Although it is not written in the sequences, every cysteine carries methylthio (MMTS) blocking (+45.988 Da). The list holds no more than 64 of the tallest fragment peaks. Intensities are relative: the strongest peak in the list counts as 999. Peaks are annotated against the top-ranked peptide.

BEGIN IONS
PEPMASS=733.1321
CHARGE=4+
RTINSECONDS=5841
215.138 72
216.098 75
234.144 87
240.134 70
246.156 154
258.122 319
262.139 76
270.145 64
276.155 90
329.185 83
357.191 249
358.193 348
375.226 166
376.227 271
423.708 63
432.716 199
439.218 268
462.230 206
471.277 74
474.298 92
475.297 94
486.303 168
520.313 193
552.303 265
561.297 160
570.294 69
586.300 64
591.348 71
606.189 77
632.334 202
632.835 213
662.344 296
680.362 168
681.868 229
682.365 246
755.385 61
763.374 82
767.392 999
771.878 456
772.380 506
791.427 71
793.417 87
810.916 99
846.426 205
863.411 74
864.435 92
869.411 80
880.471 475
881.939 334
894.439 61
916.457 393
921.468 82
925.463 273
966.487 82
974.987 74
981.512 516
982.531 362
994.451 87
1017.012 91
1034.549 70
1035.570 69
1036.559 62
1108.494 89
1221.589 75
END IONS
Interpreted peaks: y2 +EK (276.155) | y3 +Y (439.218) | y4 +L (552.303) | y5 +Q (680.362) | y6 +S (767.392) | y7 +L (880.471) | y8 +T (981.512) | b14++ (810.916) | b15++ +A (846.426) | b16++ +A (881.939) | b17++ +S (925.463) | b18++ +V (974.987) | b22+++ (793.417) | y5-H2O (662.344) | b17-H2O++ (916.457) | b18-NH3++ (966.487) | b19-NH3++ (1017.012) | TL internal (215.138) | SQ internal (216.098)
Likeliest peptide: KVLHIDKQDHYGGEAASVTLSQLYEK (prob. 0.90)
Bond coverage: 11 of 25
Protein match: Rab GDP-dissociation inhibitor (GDI1, P39958)
Measured neutral mass: 2928.499 Da

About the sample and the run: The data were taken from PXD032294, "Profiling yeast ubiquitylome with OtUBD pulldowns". This sample is of Saccharomyces cerevisiae origin. The sample: material: whole cell lysate, affinity pulldown eluate; medium: YPD; time: mid-exponential phase. The proteins had been digested by trypsin. Tandem mass spectra were obtained on Q Exactive.